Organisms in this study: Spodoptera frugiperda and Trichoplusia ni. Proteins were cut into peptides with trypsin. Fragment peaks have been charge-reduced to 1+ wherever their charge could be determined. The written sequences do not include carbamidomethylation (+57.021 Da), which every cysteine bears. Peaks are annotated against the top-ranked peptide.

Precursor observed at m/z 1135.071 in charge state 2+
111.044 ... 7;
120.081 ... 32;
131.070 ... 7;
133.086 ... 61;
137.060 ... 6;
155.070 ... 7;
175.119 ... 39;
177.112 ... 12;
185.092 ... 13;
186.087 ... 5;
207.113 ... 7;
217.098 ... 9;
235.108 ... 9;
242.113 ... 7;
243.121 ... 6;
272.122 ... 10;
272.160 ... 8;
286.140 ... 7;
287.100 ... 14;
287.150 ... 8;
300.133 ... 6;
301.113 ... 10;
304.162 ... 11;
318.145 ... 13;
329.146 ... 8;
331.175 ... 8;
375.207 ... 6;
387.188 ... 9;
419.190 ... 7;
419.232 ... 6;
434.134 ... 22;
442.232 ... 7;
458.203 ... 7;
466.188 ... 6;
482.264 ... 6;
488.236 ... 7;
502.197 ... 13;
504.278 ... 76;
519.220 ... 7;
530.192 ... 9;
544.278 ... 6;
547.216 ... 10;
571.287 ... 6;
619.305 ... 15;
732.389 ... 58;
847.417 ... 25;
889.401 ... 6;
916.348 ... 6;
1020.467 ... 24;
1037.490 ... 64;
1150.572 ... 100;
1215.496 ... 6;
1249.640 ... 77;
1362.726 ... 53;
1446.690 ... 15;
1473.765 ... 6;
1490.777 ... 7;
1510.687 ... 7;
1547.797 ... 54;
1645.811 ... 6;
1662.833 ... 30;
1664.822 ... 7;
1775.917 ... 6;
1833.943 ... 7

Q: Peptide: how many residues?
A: 20 residues long.

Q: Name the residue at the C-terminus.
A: R (arginine).

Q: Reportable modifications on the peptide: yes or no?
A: Yes, it is modified: oxidation to kynurenine on W13.

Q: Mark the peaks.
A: 175.119 is y1, 304.162 is y2, 504.278 is y4, 619.305 is y5, 732.389 is y6, 847.417 is y7, 1037.490 is y8, 1150.572 is y9, 1249.640 is y10, 1362.726 is y11, 1490.777 is y12, 1547.797 is y13, 1662.833 is y14, 1775.917 is y15, 235.108 is b2, 1020.467 is y8-NH3, 1473.765 is y12-NH3, 1645.811 is y14-NH3, 217.098 is b2-H2O, 318.145 is b3-H2O, 419.190 is b4-H2O, 889.401 is b9-H2O, 207.113 is a2, 186.087 is internal GQ, 272.160 is internal TGL, 286.140 is internal GLD, 301.113 is internal DGQ, 387.188 is internal TGLD, 120.081 is imm(F)

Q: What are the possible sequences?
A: FSTTGLDGQLVIW(kyn)DLDSLER
Estimated probability: 90%

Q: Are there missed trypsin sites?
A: No missed cleavages.